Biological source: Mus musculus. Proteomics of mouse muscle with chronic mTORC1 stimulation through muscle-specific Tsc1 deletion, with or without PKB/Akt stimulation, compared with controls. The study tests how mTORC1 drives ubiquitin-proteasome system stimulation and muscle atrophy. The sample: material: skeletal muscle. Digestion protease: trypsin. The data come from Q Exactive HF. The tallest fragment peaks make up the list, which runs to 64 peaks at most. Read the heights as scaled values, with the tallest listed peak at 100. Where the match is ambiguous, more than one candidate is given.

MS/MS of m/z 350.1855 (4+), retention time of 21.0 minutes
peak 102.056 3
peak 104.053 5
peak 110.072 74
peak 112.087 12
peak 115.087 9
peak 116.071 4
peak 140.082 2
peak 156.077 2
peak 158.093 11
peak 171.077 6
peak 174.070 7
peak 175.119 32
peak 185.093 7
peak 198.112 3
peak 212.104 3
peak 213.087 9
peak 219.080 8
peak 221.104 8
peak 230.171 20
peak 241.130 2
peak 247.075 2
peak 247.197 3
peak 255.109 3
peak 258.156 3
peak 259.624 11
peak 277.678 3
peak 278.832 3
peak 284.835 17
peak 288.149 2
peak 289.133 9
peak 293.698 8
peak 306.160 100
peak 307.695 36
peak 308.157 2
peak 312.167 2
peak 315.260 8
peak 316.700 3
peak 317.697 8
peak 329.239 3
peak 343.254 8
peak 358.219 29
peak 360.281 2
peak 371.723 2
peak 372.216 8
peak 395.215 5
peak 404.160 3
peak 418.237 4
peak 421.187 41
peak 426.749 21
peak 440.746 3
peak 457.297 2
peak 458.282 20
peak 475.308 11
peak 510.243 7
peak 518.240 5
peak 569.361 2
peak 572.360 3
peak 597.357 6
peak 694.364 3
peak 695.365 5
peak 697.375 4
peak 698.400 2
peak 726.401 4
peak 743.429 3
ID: (tmt)-IDREHPDMR (firm)
Modifications: a TMT 6/10/11-plex tag on the N-terminus
Calculated mass: 1396.7084 Da
Mass error: +3.2 ppm
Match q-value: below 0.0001
Taxon: Mus musculus
Neutral mass: 1396.713 Da
Order not fixed by the main ion series: none
Fragment matches:
E immonium	102.06
M immonium	104.05
H immonium	110.07
R-NH3 immonium	112.09
y1-NH3+	158.09
y1+	175.12
internal PD-CO	185.09
internal PD	213.09
internal DM-CO	219.08
intact tag	230.17
internal DM	247.08
y4++	259.62
y2-H2O+	288.15
y2-NH3+	289.13
y2+	306.16
b3++	307.70
a1+	315.26
b1+	343.25
b4++	372.22
y3-NH3+	404.16
y3+	421.19
b5++	440.75
b2+	458.28
y4+	518.24
b3-NH3+	597.36
b4-NH3+	726.40
b4+	743.43